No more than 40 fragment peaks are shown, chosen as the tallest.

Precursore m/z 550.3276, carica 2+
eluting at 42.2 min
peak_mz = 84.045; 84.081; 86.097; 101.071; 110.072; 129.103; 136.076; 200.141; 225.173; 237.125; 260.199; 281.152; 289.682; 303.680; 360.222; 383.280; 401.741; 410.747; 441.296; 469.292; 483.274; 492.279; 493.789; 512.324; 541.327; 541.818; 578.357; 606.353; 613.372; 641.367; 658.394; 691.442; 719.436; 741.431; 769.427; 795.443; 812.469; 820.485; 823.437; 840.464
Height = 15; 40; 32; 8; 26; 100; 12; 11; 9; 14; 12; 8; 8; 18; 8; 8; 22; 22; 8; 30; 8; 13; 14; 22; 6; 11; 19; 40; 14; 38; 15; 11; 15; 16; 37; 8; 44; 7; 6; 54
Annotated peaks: 260.199 (y2 +KL), 383.280 (b3 +RLL), 512.324 (b4 +E), 641.367 (b5 +E), 769.427 (b6 +Q), 840.464 (b7 +A), 823.437 (b7-NH3), 613.372 (a5), 741.431 (a6), 812.469 (a7), 541.327 (prec-H2O²⁺), 541.818 (prec-NH3²⁺), 84.045 (immonium E-H2O), 84.081 (immonium K-NH3), 86.097 (immonium L/I), 101.071 (immonium Q)
Proposed peptides: {"RLLEEQAKL": 0.99}
Chemical formula: C48H86N14O15
Precursor error: +0.9 ppm
Intensity explained: 45%
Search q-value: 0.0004
Protein: Citron Rho-interacting kinase (CIT, O14578)
Species: Homo sapiens
Neutral mass: 1098.641 Da
Looks chimeric with: RLAQHITYV [z=2] - 281.152 (y2), 469.292 (b4), 606.353 (b5), 719.436 (b6), 820.485 (b7)

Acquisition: The sample originates from Homo sapiens. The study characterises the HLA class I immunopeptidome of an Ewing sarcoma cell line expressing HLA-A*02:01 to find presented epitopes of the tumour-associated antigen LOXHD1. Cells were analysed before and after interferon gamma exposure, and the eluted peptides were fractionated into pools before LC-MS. Conditions of this sample: run type: fraction series; strain: SK-N-MC expressing HLA-A*02:01; material: cells; health: Ewing sarcoma; treatment: interferon gamma; dose: 100 IU/mL; time: 24 h; extract: HLA class I peptides (bb7.2 immunoprecipitation); fraction: 7. These are peptides measured without any protease digest. Spectra were recorded on Orbitrap Fusion using HCD fragmentation.